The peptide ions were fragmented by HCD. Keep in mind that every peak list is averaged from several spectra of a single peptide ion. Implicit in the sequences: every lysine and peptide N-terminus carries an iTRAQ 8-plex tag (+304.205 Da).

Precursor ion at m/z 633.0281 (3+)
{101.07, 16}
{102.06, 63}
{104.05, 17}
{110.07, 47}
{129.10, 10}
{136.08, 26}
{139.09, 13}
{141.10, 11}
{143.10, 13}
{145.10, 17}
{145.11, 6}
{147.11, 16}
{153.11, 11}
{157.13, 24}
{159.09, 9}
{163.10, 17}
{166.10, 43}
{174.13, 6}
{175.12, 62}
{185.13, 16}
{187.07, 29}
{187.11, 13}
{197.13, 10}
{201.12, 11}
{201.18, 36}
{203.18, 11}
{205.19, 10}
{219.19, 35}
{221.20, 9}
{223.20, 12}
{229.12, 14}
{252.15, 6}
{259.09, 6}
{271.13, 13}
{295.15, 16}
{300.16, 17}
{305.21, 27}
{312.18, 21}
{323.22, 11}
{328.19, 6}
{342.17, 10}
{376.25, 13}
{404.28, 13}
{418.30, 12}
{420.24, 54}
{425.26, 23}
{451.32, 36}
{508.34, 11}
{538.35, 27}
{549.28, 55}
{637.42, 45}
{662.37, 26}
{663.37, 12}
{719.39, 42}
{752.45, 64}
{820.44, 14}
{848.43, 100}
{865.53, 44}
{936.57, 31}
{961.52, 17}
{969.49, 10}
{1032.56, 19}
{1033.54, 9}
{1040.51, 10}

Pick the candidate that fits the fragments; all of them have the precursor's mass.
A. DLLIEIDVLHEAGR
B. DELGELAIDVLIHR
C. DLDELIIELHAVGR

Answer: B
Ion matches (b and y): 2 for A, 15 for B and 3 for C.

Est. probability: 99%
Peak annotations:
175.12 y1
312.18 y2
425.26 y3
538.35 y4
637.42 y5
752.45 y6
865.53 y7
936.57 y8
420.24 b1
549.28 b2
662.37 b3
719.39 b4
848.43 b5
961.52 b6
1032.56 b7
295.15 y2-NH3
820.44 a5
157.13 int(LA-CO)
185.13 int(LA)
187.07 int(GE)
201.12 int(ID-CO)
229.12 int(ID)
300.16 int(ELG)
328.19 int(IDV)
102.06 imm. E
110.07 imm. H
305.21 intact tag
663.37 b3 isotope